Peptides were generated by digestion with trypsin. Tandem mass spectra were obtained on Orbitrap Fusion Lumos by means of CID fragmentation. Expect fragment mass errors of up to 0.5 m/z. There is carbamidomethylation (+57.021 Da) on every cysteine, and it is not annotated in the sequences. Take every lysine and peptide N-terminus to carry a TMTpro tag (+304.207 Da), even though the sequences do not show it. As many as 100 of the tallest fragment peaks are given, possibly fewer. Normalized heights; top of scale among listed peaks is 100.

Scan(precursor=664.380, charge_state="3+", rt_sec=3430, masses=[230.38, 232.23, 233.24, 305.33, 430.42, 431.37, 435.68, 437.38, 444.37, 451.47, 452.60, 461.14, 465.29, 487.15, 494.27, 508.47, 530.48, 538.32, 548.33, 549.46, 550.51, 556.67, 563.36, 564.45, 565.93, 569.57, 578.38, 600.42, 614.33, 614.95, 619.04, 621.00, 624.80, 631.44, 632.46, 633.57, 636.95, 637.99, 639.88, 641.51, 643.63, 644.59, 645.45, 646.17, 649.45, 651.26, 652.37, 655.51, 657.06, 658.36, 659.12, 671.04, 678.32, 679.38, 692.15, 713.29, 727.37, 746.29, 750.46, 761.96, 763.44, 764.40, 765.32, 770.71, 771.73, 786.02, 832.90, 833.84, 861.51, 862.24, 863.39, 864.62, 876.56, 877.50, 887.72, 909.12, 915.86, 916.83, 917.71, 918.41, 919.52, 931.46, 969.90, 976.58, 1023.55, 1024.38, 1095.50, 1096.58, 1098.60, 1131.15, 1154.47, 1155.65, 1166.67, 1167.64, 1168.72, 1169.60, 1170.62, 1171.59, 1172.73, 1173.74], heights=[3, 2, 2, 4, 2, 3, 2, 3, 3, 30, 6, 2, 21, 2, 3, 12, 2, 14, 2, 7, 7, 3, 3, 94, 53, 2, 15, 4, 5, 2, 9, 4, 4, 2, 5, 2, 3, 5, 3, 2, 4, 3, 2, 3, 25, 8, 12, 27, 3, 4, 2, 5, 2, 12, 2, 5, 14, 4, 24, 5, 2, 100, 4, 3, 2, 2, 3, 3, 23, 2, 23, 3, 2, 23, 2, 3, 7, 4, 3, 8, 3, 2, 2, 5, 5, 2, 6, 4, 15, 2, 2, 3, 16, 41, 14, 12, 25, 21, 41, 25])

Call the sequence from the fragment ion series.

The precursor has m/z 664.380 and charge 3+, which gives a neutral mass of 1990.118 Da.

y ions: C-terminus first, starting mass water plus a proton (19.018):
y1 451.47: +432.45 = K(+304.21)
y2 538.32: +86.85 = S
y4 764.40: +226.08 = a gap consistent with E + P, or L/I + L/I
y5 861.51: +97.11 = P
y6 976.58: +115.07 = D
Taking the last y ion from MH+ leaves 1014.55 = an unread stretch

b series, reading in from the N-terminus, initial value a proton (1.007):
b2 578.38: +577.37 = a gap consistent with C(+57.02) + L/I, or S + W, after taking off the terminal +304.21
b3 649.45: +71.07 = A
b4 750.46: +101.01 = T

Between the cleavages of b 750.46 and y 976.58, by the precursor mass: 265.09 = a gap consistent with H + Q

The steps fix [gap 577.37]AT[gap 265.09]DP[gap 226.08]SK, where a mass stands for residues that they leave open.

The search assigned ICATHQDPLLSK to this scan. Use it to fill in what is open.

The gap of 577.37 is [+304.2071]-IC[+57.0215], calculated 577.322.
The gap of 265.09 is HQ, calculated 265.117.
The gap of 226.08 is LL, calculated 226.168.
Total: 1990.117 Da calculated, 1990.118 Da from the precursor.

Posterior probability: 99%
Peaks accounted for: 451.47: y1; 452.60: y1 M+1; 508.47: b6++; 538.32: y2; 565.93: b7++; 578.38: b2; 614.33: b8++; 649.45: b3; 671.04: b9++; 727.37: b10++; 750.46: b4; 764.40: y4; 765.32: y4 M+1; 861.51: y5; 976.58: y6